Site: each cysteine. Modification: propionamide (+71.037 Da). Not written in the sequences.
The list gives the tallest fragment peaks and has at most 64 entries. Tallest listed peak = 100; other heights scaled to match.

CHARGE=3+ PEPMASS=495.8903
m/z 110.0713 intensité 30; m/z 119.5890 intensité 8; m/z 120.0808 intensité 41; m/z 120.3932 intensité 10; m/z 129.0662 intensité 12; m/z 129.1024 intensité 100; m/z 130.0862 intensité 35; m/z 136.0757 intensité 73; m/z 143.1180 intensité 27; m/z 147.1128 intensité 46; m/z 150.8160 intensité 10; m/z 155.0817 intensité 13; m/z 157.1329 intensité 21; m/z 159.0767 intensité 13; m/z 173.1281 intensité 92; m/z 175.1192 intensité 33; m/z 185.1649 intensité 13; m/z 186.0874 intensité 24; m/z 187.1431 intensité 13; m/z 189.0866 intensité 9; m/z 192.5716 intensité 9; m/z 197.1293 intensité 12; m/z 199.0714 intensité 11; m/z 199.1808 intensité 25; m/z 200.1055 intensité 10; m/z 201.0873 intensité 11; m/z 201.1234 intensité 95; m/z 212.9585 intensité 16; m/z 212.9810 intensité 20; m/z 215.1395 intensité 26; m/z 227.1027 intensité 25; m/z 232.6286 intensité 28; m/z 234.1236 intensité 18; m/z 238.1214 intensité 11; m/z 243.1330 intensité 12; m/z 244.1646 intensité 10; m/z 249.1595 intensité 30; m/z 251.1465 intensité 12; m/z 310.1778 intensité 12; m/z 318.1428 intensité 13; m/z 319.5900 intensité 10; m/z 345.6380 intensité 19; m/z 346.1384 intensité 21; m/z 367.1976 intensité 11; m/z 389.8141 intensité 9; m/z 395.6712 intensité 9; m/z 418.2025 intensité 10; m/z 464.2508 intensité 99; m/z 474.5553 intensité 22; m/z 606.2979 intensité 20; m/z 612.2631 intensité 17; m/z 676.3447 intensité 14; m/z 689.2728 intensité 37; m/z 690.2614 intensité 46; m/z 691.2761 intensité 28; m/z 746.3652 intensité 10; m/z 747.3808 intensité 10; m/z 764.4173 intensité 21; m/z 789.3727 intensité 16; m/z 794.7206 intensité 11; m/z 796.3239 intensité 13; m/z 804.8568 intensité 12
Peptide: M[Oxidation]DFKEEPEPGYK, probable, 90%
Calculated monoisotopic mass: 1484.6493 Da
Mass error: -0.2 ppm
Intensity explained: 35%
Cleavages seen: 5 of 11
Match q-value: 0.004
Measured neutral mass: 1484.649 Da
Residues whose order the peaks leave open: M1-E6, P7-E8
Peak assignments:
* 120.08 = imm F
* 129.10 = y_1-H2O+
* 130.09 = y_1-NH3+
* 136.08 = imm Y
* 147.11 = y_1+
* 199.07 = b_2-CH4SO+
* 232.63 = y_4++
* 310.18 = y_2+
* 318.14 = internal-PGY
* 346.14 = b_3-CH4SO+
* 367.20 = y_3+
* 464.25 = y_4+
* 474.56 = prec-CH4SO+++
* 796.32 = b_6+

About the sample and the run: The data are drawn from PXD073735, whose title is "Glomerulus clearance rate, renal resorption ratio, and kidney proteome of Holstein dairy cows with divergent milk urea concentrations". Sampled organism(s): Bos taurus. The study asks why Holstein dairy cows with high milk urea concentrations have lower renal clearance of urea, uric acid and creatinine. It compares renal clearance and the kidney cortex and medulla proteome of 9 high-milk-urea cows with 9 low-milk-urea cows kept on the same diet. Recorded for this sample: strain: German Holstein; material: kidney cortex and medulla; medium: total mixed ration, 15% crude protein. The enzyme used for digestion was trypsin. MS instrument: Q Exactive HF.